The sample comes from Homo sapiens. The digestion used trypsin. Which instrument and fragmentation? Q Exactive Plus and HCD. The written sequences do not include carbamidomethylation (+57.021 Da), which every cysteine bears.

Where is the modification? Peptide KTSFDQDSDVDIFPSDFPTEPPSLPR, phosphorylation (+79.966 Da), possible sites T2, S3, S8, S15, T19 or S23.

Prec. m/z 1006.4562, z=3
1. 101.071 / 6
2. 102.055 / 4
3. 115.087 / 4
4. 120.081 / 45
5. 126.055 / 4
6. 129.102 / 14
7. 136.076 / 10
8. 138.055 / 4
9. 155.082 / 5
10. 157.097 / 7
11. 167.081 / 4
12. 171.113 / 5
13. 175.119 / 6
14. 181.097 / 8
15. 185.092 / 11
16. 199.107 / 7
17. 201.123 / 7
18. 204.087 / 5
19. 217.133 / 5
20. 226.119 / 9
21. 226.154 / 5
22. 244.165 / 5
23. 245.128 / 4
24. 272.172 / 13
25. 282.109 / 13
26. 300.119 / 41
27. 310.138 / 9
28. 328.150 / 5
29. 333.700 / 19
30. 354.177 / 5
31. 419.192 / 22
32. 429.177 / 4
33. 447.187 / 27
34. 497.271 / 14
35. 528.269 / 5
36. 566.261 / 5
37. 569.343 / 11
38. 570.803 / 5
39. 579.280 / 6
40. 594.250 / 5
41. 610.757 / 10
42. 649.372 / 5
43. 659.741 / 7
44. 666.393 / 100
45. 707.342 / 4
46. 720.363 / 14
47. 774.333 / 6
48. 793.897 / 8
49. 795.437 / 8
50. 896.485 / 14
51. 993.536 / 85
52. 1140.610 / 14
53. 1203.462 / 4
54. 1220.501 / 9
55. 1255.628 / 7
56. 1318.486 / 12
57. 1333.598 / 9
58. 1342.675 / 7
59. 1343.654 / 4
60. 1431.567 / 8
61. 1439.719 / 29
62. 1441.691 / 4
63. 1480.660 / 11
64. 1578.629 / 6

b6++ at 354.177, b5 at 579.280 and b6 at 707.342: consistent with S8, not with S3. Compatible with b6++ at 354.177, b5 at 579.280 and b6 at 707.342: S8. Not compatible: T2. S8, not S15, is consistent with y13++ at 720.363, b11 at 1318.486 and y13 at 1439.719. Modification site S8, peptide KTSFDQDS(+79.97)DVDIFPSDFPTEPPSLPR.

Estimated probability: 0.95
Fragment matches: y6 (666.393) | y9 (993.536) | immonium F (120.081) | internal-PSD (300.119) | y13 (1439.719) | internal-FPSD (447.187) | y6++ (333.700) | y10 (1140.610) | y13++ (720.363) | y9++ (497.271) | y8 (896.485) | internal-PSD-H2O (282.109) | y2 (272.172) | b11 (1318.486) | internal-PS (185.092) | y5 (569.343) | b13-H3PO4 (1480.660) | b11-H3PO4++ (610.757) | b12-H3PO4 (1333.598) | b11-H3PO4 (1220.501) | internal-PTE-H2O (310.138) | b12 (1431.567) | internal-PT-H2O (181.097) | y14++ (793.897) | y7 (795.437) | y11 (1255.628) | y12 (1342.675) | internal-SL (201.123) | internal-PT (199.107) | internal-PS-CO (157.097) | b11++ (659.741) | y1 (175.119) | b13 (1578.629) | immonium Q (101.071) | b5 (579.280) | b6++ (354.177) | internal-PTE (328.150) | internal-FP-CO (217.133) | y6-NH3 (649.372) | internal-PT-CO (171.113) | y10++ (570.803) | immonium E (102.055) | b10 (1203.462) | b6 (707.342) | internal-FP (245.128) | internal-PS-H2O (167.081)